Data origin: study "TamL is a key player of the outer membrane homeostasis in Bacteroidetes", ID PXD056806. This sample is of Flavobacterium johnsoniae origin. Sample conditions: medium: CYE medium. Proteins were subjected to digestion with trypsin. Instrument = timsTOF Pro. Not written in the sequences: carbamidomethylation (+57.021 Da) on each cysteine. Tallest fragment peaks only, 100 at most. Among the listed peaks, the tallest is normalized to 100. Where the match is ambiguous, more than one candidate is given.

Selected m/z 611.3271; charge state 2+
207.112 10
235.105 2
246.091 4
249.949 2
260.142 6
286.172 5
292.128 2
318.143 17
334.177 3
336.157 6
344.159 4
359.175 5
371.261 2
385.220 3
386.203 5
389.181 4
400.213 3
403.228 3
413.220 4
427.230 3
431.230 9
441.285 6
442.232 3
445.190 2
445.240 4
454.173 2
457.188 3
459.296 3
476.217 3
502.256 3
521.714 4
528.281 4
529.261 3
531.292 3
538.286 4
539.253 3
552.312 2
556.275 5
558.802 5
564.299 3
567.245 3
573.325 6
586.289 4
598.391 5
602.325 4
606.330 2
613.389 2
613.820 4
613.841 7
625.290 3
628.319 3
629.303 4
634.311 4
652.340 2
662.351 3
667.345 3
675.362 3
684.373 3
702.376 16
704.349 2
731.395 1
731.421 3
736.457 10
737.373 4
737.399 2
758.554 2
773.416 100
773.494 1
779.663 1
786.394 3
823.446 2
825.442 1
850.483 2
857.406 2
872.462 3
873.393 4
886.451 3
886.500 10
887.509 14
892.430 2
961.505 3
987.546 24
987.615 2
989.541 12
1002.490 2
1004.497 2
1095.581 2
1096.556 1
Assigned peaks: y4 = 459.296, y5 = 573.325, y6 = 702.376, y7 = 773.416, y8 = 886.500, y9 = 987.546, b2 = 235.105, b3 = 336.157, b9 = 1004.497, y4-H2O = 441.285, y6-H2O = 684.373, y10-H2O^2 = 558.802, b3-H2O = 318.143, b4-H2O = 431.230, b5-H2O = 502.256, b8-H2O = 873.393, a2 = 207.112, parent-H2O^2 = 602.325, internal NQIA = 427.230
Hits:
1. SFTIAENQIAK, near certain
Mods: none
Formula: C54H88N14O18
Mass error: -0.4 ppm
Cleavages seen: 7 of 10
Measured neutral mass: 1220.640 Da
Specificity: one end was not made by the enzyme
Order taken from the database: S1-F2, Q8-I9, A10-K11